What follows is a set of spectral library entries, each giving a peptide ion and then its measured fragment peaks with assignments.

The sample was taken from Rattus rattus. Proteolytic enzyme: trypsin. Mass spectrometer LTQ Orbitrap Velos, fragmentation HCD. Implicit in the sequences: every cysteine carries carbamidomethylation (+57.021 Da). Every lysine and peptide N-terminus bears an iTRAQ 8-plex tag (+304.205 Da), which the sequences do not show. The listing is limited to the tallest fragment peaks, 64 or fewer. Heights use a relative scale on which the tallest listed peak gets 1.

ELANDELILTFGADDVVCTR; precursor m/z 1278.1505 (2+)
141.094 0.011,
143.101 0.013,
145.109 0.013,
147.108 0.014,
158.093 0.017 y1-17,
175.119 0.034 y1,
201.184 0.049,
203.184 0.022,
219.195 0.011,
245.076 0.011,
259.142 0.014 y2-17,
276.168 0.014 y2,
304.226 0.011,
305.210 0.012 tag ion,
359.119 0.022 internal NDE,
391.160 0.010 internal FGAD,
406.256 0.022 a1,
419.171 0.026 y3-17,
429.089 0.193,
433.249 0.014,
434.252 0.230 b1,
436.196 0.013 y3,
445.120 1.000,
445.225 0.011,
447.100 0.017,
506.185 0.012,
519.340 0.028 a2,
535.273 0.013 y4,
547.337 0.067 b2,
618.377 0.025 b3,
634.334 0.073 y5,
635.345 0.011 y5 13C,
732.410 0.012 b4,
749.360 0.041 y6,
847.446 0.029 b5,
976.486 0.026 b6,
1549.893 0.011
Estimated confidence: near certain

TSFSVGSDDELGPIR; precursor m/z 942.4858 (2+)
110.071 0.107,
112.087 0.153 imm R-17,
127.087 0.514,
130.098 0.104,
139.087 0.120,
141.094 0.199,
143.100 0.191,
145.061 0.108,
145.106 0.154,
147.108 0.134,
155.081 0.771,
156.113 0.180,
158.093 0.273 y1-17,
159.112 0.206,
161.111 0.157,
163.111 0.094,
175.119 0.991 y1,
183.149 1.000,
187.108 0.133,
189.087 0.094,
198.088 0.156,
201.184 0.595,
203.067 0.121,
203.184 0.352,
205.190 0.183,
207.113 0.266,
211.144 0.265,
215.114 0.277,
217.092 0.108,
219.194 0.093,
225.123 0.094,
231.065 0.124,
235.108 0.242,
240.171 0.172,
242.077 0.148,
245.077 0.208,
247.110 0.148,
257.095 0.159,
268.166 0.195 internal LGP,
271.176 0.270 y2-17,
275.106 0.110,
295.140 0.131,
304.129 0.203,
318.094 0.156 internal SDD,
318.145 0.084,
328.197 0.134,
357.104 0.112,
362.231 0.178,
368.229 0.506 y3-17,
375.115 0.158 internal GSDD,
385.256 0.131 y3,
388.247 0.400,
406.257 0.137 b1,
425.251 0.564 y4-17,
442.279 0.239 y4,
444.776 0.089,
445.120 0.460,
457.269 0.127,
475.279 0.175 b2-18,
493.289 0.134 b2,
555.362 0.279 y5,
612.360 0.087 a3,
684.403 0.269 y6,
799.432 0.095 y7
Estimated confidence: near certain

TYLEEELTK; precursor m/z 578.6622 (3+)
102.055 0.737 imm E,
129.102 0.069,
130.050 0.060,
130.086 0.045,
136.076 0.281 imm Y,
139.087 0.048,
141.094 0.127,
143.101 0.125,
145.104 0.143,
147.109 0.118,
149.117 0.053,
159.104 0.052,
187.144 0.047 internal LT-28,
188.110 0.049,
195.076 0.075,
197.128 0.056 internal LT-18,
201.184 0.525,
203.184 0.294,
205.190 0.144,
213.087 0.058,
215.139 0.151 internal LT,
219.194 0.344,
221.194 0.197,
223.201 0.084,
231.098 0.102 internal EE-28,
233.131 0.060,
241.082 0.350 internal EE-18,
243.135 0.108 internal LE,
246.157 0.042,
249.160 0.043,
259.092 0.255 internal EE,
276.685 0.049 y2^2,
305.209 0.128 tag ion,
316.168 0.067,
326.171 0.054,
334.179 0.047,
352.115 0.051,
362.232 0.220,
388.247 0.625,
406.257 0.479 b1,
429.090 0.049,
445.120 0.296,
451.315 0.714 y1,
497.301 0.056,
523.315 0.120,
525.295 0.094,
534.353 0.046 y2-18,
541.326 0.317 a2,
551.310 0.326 b2-18,
552.364 0.675 y2,
562.353 0.061,
569.321 1.000 b2,
654.410 0.209 a3,
664.393 0.061 b3-18,
665.450 0.121 y3,
682.405 0.591 b3,
783.454 0.101 a4,
793.435 0.045 b4-18,
811.448 0.522 b4,
912.491 0.071 a5,
940.490 0.315 b5,
1041.536 0.044 a6,
1069.530 0.145 b6,
1070.547 0.048 b6 13C
Estimated confidence: near certain